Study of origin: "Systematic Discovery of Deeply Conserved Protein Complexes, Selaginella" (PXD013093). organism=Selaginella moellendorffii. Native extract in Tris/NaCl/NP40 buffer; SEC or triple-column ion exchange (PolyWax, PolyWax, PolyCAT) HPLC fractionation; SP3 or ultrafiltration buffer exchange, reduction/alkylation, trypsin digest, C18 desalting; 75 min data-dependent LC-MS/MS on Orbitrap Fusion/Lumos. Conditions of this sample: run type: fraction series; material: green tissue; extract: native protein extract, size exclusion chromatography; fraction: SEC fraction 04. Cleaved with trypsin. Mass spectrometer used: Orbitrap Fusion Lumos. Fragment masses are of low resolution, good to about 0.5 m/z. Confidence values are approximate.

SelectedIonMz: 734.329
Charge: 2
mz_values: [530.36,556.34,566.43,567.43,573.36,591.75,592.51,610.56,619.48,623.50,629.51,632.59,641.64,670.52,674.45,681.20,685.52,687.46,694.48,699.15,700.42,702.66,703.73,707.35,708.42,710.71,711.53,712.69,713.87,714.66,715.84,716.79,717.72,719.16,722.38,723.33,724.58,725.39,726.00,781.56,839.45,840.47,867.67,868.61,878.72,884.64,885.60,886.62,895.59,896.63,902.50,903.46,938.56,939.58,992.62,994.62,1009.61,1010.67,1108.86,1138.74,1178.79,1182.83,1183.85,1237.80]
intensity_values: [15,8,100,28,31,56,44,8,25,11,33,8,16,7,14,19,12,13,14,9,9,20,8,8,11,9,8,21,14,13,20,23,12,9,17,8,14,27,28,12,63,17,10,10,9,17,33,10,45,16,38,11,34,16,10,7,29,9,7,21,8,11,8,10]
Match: MVVEAVTDM[Oxidation]GEDR (99%)
Theoretical neutral mass: 1466.6381 Da
From protein: T-complex protein 1 subunit eta (SELMODRAFT_168086, D8R5K9)
Protein's organism: Selaginella moellendorffii
Observed mass: 1466.643 Da
Order not shown by the fragments: M1-V2, T7-D8, G10-E11, D12-R13
Marked peaks:
530.36,b5
619.48,y11(2+)
623.50,y5
629.51,b6
725.39,precursor-18(2+)
839.45,y7
840.47,y7 isotope
938.56,y8
939.58,y8 isotope
992.62,b9
1009.61,y9
1010.67,y9 isotope
1138.74,y10
1178.79,b11
1237.80,y11